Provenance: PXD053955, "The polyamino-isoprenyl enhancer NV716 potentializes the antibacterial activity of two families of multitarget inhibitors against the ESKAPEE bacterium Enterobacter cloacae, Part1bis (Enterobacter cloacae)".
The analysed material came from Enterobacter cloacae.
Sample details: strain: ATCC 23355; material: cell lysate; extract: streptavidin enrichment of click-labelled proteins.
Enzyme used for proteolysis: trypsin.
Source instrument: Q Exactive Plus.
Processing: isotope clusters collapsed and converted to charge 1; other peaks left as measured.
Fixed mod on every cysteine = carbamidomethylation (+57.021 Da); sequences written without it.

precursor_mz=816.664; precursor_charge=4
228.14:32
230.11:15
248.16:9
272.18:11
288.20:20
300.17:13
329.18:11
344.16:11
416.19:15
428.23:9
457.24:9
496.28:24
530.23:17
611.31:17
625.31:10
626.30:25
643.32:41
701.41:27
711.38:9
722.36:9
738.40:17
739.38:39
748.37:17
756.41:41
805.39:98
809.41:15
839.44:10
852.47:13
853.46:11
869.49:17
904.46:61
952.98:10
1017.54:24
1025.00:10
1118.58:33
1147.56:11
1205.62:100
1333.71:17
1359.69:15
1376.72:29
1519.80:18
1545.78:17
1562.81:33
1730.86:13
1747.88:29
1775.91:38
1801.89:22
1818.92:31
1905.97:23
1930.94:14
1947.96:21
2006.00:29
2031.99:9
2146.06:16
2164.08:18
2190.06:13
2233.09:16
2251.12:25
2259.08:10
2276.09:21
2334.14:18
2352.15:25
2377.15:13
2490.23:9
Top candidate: unassigned
Precursor neutral mass: 3262.627 Da